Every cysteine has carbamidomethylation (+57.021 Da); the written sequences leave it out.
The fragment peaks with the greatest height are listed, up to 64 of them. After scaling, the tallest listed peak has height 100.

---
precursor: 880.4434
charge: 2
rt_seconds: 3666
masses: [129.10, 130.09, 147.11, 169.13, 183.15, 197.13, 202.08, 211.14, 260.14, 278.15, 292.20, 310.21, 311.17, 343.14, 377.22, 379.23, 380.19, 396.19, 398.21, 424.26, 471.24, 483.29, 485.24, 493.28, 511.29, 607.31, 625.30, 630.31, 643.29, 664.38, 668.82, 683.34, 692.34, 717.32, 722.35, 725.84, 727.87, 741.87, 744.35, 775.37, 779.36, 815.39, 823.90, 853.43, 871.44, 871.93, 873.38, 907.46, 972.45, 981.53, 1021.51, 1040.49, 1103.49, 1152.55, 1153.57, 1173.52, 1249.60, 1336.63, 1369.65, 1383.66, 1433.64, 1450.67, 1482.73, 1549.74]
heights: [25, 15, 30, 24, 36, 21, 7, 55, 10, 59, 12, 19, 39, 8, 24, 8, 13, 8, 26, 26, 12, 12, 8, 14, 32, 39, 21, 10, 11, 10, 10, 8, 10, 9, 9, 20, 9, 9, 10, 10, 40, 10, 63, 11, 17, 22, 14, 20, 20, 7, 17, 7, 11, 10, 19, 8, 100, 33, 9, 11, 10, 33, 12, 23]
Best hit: LPVNSPMNKGDTEVMK 99%
Calculated mass: 1758.8644 Da
Matched intensity: 88%
Backbone bonds with an ion: 14 of 15
Protein: Chromogranin-A (CHGA, P10645)
Residues the ladder does not order: T12-E13
Identified fragments:
| m/z | ion |
|---|---|
| 147.11 | y1+ |
| 278.15 | y2+ |
| 377.22 | y3+ |
| 607.31 | y5+ |
| 722.35 | y6+ |
| 779.36 | y7+ |
| 907.46 | y8+ |
| 1021.51 | y9+ |
| 1152.55 | y10+ |
| 1249.60 | y11+ |
| 625.30 | y11++ |
| 1336.63 | y12+ |
| 668.82 | y12++ |
| 1450.67 | y13+ |
| 725.84 | y13++ |
| 1549.74 | y14+ |
| 775.37 | y14++ |
| 823.90 | y15++ |
| 211.14 | b2+ |
| 310.21 | b3+ |
| 424.26 | b4+ |
| 511.29 | b5+ |
| 853.43 | b8+ |
| 981.53 | b9+ |
| 1153.57 | b11+ |
| 1383.66 | b13+ |
| 692.34 | b13++ |
| 1482.73 | b14+ |
| 741.87 | b14++ |
| 129.10 | y1-H2O+ |
| 130.09 | y1-NH3+ |
| 260.14 | y2-H2O+ |
| 1433.64 | y13-NH3+ |
| 717.32 | y13-NH3++ |
| 815.39 | y15-NH3++ |
| 292.20 | b3-H2O+ |
| 493.28 | b5-H2O+ |
| 683.34 | b13-H2O++ |
| 183.15 | a2+ |
| 483.29 | a5+ |
| 871.44 | prec-H2O++ |
| 871.93 | prec-NH3++ |
| 169.13 | internal-PV-CO |
| 197.13 | internal-PV |
| 202.08 | internal-NS |
| 311.17 | internal-PVN |
| 343.14 | internal-PMN |
| 398.21 | internal-PVNS |
| 471.24 | internal-PMNK |
| 643.29 | internal-PMNKGD |

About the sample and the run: organism=Homo sapiens. Recorded for this sample: material: colon mucosa biopsy (sigmoid); clinical group: healthy control; method: nanoLC C18, Q Exactive Plus, positive DDA, label-free. Peptides were fragmented with HCD.